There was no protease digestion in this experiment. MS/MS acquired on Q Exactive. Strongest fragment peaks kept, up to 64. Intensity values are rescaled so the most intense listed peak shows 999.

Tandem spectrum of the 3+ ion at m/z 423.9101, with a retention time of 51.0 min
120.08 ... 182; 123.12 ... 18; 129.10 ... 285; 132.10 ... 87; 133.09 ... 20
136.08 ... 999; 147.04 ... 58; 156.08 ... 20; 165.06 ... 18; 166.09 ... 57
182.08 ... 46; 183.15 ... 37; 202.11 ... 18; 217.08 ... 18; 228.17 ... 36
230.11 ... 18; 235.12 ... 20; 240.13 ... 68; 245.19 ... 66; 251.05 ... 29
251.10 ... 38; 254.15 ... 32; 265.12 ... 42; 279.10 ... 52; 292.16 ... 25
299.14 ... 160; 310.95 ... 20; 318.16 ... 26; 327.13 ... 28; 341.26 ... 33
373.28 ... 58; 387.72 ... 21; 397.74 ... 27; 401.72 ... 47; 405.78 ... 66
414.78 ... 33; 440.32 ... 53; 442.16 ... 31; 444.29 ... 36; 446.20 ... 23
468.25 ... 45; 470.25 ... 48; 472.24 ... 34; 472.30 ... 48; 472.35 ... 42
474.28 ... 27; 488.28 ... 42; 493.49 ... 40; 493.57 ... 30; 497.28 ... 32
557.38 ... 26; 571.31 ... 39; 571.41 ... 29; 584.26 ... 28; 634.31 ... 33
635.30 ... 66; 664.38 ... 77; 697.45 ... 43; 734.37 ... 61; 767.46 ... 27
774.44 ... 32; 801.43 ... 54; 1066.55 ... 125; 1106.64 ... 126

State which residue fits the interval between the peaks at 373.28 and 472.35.
The gap amounts to 99.07; the matching residue is valine (V) at residue mass 99.07.

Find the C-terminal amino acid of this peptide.
Leucine or isoleucine (L/I)

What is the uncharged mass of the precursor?
The neutral mass is 1268.708 Da, from (m/z − 1.00728) × 3.

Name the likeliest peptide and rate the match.
YYDEKVVKLL (99%)

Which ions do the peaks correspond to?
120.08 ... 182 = unassigned; 123.12 ... 18 = unassigned; 129.10 ... 285 = unassigned; 132.10 ... 87 = y1; 133.09 ... 20 = unassigned
136.08 ... 999 = immonium Y; 147.04 ... 58 = unassigned; 156.08 ... 20 = unassigned; 165.06 ... 18 = unassigned; 166.09 ... 57 = unassigned
182.08 ... 46 = unassigned; 183.15 ... 37 = unassigned; 202.11 ... 18 = unassigned; 217.08 ... 18 = unassigned; 228.17 ... 36 = internal KV
230.11 ... 18 = unassigned; 235.12 ... 20 = unassigned; 240.13 ... 68 = unassigned; 245.19 ... 66 = y2; 251.05 ... 29 = unassigned
251.10 ... 38 = internal YD-CO; 254.15 ... 32 = unassigned; 265.12 ... 42 = unassigned; 279.10 ... 52 = internal YD; 292.16 ... 25 = unassigned
299.14 ... 160 = a2; 310.95 ... 20 = unassigned; 318.16 ... 26 = unassigned; 327.13 ... 28 = b2; 341.26 ... 33 = internal VKL
373.28 ... 58 = y3; 387.72 ... 21 = unassigned; 397.74 ... 27 = unassigned; 401.72 ... 47 = unassigned; 405.78 ... 66 = y7-H2O++
414.78 ... 33 = y7++; 440.32 ... 53 = internal VVKL; 442.16 ... 31 = b3; 444.29 ... 36 = unassigned; 446.20 ... 23 = unassigned
468.25 ... 45 = unassigned; 470.25 ... 48 = unassigned; 472.24 ... 34 = internal DEKV; 472.30 ... 48 = y8++; 472.35 ... 42 = y4
474.28 ... 27 = unassigned; 488.28 ... 42 = unassigned; 493.49 ... 40 = unassigned; 493.57 ... 30 = unassigned; 497.28 ... 32 = unassigned
557.38 ... 26 = unassigned; 571.31 ... 39 = unassigned; 571.41 ... 29 = y5; 584.26 ... 28 = unassigned; 634.31 ... 33 = unassigned
635.30 ... 66 = unassigned; 664.38 ... 77 = unassigned; 697.45 ... 43 = unassigned; 734.37 ... 61 = unassigned; 767.46 ... 27 = unassigned
774.44 ... 32 = unassigned; 801.43 ... 54 = unassigned; 1066.55 ... 125 = unassigned; 1106.64 ... 126 = y9

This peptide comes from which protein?
Methionine--tRNA ligase, mitochondrial (MARS2, Q96GW9), residues 386 to 395.

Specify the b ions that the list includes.
b2 and b3.